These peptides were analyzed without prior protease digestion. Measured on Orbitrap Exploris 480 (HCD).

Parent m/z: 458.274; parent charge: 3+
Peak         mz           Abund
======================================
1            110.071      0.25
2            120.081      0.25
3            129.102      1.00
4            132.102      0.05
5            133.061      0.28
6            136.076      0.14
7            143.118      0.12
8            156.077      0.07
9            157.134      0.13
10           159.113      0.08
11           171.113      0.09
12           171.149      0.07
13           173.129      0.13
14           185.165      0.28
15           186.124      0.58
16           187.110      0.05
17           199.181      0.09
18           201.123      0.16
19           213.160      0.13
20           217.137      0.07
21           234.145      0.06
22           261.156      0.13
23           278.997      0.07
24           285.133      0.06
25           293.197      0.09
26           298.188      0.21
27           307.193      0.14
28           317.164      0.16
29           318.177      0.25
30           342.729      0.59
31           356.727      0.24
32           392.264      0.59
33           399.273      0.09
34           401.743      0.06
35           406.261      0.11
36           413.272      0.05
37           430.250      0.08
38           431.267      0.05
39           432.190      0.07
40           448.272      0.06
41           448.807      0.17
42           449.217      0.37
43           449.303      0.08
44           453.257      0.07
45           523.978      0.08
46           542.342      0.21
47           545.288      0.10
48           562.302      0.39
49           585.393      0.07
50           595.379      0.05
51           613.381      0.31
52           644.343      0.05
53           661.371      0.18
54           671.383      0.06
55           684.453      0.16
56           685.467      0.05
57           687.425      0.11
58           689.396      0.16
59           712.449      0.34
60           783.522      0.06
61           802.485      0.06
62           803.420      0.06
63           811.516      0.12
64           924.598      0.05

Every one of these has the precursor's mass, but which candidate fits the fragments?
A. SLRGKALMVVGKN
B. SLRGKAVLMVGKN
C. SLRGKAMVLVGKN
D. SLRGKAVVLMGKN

SLRGKAVVLMGKN, labeled D.

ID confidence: 99%
Peaks accounted for: y1 +N = 133.061, y2 +K = 261.156, y3 +G = 318.177, y4 +M = 449.217, y5 +L = 562.302, y6 +V = 661.371, b2 +SL = 201.123, b5 +RGK = 542.342, b6 +A = 613.381, b6++ = 307.193, b7 +V = 712.449, b7++ = 356.727, b8 +V = 811.516, b8++ = 406.261, b9 +L = 924.598, y4-NH3 = 432.190, y6-NH3 = 644.343, b6-H2O++ = 298.188, a2 = 173.129, a7 = 684.453, a8 = 783.522, int MGK = 317.164, int LMGK = 430.250